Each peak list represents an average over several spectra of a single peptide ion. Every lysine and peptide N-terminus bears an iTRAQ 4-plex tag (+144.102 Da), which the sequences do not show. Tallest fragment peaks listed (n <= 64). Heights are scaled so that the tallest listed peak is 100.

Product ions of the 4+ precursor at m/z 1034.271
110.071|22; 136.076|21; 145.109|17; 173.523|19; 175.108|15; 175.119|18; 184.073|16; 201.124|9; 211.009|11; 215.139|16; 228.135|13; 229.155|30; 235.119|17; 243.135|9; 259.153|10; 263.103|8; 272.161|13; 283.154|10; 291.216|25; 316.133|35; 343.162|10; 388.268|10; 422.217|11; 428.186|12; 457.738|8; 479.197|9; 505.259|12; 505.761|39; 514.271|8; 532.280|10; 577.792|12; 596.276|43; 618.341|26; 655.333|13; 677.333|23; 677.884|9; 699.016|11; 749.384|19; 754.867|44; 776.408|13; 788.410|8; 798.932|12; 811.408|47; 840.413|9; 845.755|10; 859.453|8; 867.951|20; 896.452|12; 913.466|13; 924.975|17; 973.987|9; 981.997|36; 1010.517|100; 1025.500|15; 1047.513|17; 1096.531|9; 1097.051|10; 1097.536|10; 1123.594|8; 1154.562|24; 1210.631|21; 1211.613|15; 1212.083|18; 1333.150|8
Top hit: NYINSFRDPQEIINNMVDNIEFLSIPHVYTTHR [near certain, 99%]
PTMs: only the fixed ones
Chemical formula: C182[13C]3H281N50[15N]O55S
Fragment annotation: {"110.071": "immonium H", "136.076": "immonium Y", "145.109": "whole tag", "175.119": "y(1)", "201.124": "int(LS)", "215.139": "int(EI-28)", "228.135": "int(IN)", "235.119": "int(PH)", "243.135": "int(EI)", "259.153": "b(1)", "343.162": "int(DNI)", "422.217": "b(2)", "505.259": "int(NSFR)", "505.761": "y(8)^2", "514.271": "y(4)", "577.792": "b(8)^2", "677.333": "y(5)", "754.867": "b(11)^2", "776.408": "y(6)", "811.408": "b(12)^2", "867.951": "b(13)^2", "896.452": "y(7)-17", "913.466": "y(7)", "924.975": "b(14)^2", "981.997": "b(15)^2", "1010.517": "y(8)", "1047.513": "b(16)^2", "1097.051": "b(17)^2", "1097.536": "b(17)^2 M+1", "1123.594": "y(9)", "1154.562": "b(8)", "1210.631": "y(10)"}

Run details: The sample derives from Plasmodium falciparum. MS2 fragmentation method: HCD.